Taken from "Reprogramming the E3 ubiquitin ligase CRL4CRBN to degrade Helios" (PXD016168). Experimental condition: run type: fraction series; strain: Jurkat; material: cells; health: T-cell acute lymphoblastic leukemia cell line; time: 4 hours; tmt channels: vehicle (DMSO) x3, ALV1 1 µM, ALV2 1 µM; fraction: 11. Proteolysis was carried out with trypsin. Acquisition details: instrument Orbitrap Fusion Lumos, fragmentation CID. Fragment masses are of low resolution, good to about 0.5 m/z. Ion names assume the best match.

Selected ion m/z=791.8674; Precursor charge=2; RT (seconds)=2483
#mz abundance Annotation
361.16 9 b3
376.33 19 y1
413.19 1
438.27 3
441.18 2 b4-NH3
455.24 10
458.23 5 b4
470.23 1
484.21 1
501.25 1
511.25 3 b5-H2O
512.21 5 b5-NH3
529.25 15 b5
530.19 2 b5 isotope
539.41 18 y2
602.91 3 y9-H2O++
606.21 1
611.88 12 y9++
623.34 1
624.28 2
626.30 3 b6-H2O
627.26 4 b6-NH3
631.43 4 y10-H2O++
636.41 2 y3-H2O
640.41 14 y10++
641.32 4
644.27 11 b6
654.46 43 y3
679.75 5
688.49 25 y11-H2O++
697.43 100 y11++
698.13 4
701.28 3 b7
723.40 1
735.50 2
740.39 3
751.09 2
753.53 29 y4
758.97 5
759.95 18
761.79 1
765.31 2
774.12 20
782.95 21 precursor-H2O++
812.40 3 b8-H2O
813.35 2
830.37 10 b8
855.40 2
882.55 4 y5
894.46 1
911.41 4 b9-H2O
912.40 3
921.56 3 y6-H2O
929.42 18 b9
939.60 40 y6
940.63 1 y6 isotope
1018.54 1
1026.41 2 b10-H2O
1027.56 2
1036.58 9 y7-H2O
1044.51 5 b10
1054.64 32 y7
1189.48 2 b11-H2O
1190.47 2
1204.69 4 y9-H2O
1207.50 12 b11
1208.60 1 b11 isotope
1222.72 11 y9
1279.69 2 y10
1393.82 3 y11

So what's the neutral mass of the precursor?
1581.720 Da, obtained as 2 × (m/z − 1.00728).

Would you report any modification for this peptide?
Yes. Modification list: acetylation on the N-terminus, oxidation on M1 and a TMT 6/10/11-plex tag on K12.

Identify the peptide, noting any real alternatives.
  [+42.0106]-M[+15.9949]NGPADGEVDYK[+229.1629] [99%]

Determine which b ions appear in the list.
b3, b4, b5, b6, b7, b8, b9, b10 and b11.

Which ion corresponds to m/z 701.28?
You are looking at b7 at m/z 701.28, which corresponds to the first 7 residues (MNGPADG), charge 1+.

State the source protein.
INO80 complex subunit E (INO80E, Q8NBZ0), residues 1 to 12.